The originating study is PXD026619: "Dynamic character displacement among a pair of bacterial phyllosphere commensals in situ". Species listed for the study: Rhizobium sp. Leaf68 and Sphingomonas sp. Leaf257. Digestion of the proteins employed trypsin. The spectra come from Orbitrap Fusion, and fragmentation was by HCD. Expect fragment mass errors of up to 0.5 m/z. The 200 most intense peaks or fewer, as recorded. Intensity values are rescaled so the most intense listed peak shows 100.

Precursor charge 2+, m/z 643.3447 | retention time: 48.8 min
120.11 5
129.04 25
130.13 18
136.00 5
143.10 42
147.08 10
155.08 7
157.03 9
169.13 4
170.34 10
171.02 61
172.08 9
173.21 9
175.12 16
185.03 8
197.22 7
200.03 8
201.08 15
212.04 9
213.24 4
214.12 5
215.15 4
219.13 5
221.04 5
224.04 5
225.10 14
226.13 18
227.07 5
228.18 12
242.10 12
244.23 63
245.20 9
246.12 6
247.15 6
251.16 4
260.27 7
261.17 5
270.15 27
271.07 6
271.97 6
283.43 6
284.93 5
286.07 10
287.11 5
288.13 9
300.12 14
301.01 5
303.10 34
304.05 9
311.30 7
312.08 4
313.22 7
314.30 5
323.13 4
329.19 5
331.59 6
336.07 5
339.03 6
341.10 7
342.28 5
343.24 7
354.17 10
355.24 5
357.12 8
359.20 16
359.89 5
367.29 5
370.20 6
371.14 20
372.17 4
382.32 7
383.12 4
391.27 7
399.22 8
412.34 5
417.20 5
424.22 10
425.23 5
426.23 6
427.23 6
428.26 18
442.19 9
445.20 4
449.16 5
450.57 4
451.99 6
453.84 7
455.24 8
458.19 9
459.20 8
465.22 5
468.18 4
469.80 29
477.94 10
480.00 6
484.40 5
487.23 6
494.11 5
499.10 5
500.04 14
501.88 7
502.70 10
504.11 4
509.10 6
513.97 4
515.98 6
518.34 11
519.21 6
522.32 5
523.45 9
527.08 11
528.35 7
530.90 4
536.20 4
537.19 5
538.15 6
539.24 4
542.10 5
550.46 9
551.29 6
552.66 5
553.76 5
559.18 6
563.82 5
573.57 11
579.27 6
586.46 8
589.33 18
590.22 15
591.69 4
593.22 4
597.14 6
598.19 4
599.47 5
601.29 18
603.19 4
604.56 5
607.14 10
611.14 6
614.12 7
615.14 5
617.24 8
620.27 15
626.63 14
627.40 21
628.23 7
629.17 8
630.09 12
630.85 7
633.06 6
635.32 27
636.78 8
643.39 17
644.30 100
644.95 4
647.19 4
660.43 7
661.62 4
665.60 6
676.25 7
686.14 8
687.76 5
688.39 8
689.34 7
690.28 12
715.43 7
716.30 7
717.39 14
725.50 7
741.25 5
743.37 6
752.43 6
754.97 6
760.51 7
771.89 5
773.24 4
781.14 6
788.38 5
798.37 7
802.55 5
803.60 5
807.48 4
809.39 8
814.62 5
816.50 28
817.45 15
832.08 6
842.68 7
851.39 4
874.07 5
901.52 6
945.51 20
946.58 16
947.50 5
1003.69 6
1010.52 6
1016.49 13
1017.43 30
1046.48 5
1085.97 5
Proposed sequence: VAVAEGAVMVDPK
Probability: 99%
Modified residues: none; Molecular formula: C56H96N14O18S; Monoisotopic mass: 1284.6748 Da; Error: +0.1 ppm; Bond coverage: 10 of 12; Neutral mass: 1284.675 Da
Fragment assignments: 129.04 = y1-H2O; 143.10 = a2; 147.08 = y1; 171.02 = b2; 226.13 = y2-H2O; 244.23 = y2; 270.15 = b3; 313.22 = a4; 323.13 = b4-H2O; 359.20 = y3; 458.19 = y4; 589.33 = y5; 635.32 = precursor-NH3²⁺; 688.39 = y6; 816.50 = y8; 817.45 = y8 M+1; 945.51 = y9; 1016.49 = y10